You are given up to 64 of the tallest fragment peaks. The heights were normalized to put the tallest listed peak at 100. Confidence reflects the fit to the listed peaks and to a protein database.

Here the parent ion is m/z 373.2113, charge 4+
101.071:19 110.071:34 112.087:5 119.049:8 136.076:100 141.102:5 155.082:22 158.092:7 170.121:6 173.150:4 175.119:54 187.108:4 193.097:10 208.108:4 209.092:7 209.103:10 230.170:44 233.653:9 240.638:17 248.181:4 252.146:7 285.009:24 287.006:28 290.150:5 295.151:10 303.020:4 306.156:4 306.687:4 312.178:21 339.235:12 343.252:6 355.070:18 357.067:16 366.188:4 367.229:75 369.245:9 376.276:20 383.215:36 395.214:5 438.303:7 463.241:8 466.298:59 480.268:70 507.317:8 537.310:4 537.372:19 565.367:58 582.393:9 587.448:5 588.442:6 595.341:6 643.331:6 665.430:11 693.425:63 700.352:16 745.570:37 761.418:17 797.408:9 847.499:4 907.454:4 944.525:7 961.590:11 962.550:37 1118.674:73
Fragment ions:
ion	m/z
y1	175.119
y2	312.178
y3	383.215
y4	480.268
y4(2+)	240.638
y5	643.331
y6	700.352
y7	797.408
b1	367.229
b2	466.298
b2(2+)	233.653
b3	565.367
b4	693.425
b6	847.499
y1-17	158.092
y2-17	295.151
y3-17	366.188
a1	339.235
a2	438.303
a3	537.372
a4	665.430
int(PG)	155.082
int(AH)	209.103
int(PAH)	306.156
Q immonium	101.071
H immonium	110.071
R-17 immonium	112.087
Y immonium	136.076
tag ion	230.170
Assignment: [TMT6plex]-HVVQPGYPAHR
ID confidence: 0.99
Elemental formula: C65[13C]4H105N20[15N]O16 | Mass error: +0.6 ppm | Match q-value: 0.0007 | Taxon: Homo sapiens

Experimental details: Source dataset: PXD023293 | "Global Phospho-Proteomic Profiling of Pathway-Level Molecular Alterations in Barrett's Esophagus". Taxon: Homo sapiens. The sample: material: esophageal biopsy; multiplexed: Barrett's esophagus, paired adjacent normal and non-Barrett's control biopsies. The protease here was trypsin. Acquired on Q Exactive HF-X. The peak lists were processed by MaxQuant, which moves fragments of known charge to their 1+ m/z.